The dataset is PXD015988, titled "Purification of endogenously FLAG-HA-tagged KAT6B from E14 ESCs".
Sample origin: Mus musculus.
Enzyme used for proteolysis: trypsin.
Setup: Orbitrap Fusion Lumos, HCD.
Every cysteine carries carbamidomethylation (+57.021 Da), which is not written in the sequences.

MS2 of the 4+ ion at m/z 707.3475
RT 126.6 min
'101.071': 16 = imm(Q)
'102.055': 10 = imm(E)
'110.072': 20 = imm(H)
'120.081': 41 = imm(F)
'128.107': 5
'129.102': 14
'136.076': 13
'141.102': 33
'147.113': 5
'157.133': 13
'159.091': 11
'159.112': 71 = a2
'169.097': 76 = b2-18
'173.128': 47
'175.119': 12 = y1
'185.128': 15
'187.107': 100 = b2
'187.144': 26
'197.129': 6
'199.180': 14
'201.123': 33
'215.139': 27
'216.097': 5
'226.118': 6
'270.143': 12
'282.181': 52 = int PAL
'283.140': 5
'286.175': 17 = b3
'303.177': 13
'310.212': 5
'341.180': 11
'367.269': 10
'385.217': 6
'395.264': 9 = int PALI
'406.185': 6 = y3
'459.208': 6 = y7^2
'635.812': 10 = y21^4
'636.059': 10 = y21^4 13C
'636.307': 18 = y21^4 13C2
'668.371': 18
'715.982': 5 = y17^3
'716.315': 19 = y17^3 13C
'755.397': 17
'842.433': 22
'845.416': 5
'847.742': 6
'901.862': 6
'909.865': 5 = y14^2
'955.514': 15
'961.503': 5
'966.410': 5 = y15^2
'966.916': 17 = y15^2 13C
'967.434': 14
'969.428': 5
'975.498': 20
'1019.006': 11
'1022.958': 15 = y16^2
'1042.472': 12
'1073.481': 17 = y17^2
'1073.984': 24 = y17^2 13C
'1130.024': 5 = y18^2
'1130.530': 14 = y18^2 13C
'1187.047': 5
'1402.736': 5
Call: SVVPALITLLQMEHNFDIM(ox)NHACR at M+1
Est. probability: 0.55
Competing matches: SVVPALITLLQMEHN(deam)FDIM(ox)NHACR, 0.10; SVVPALITLLQ(deam)MEHNFDIM(ox)NHACR, 0.10; another sequence or form, 0.25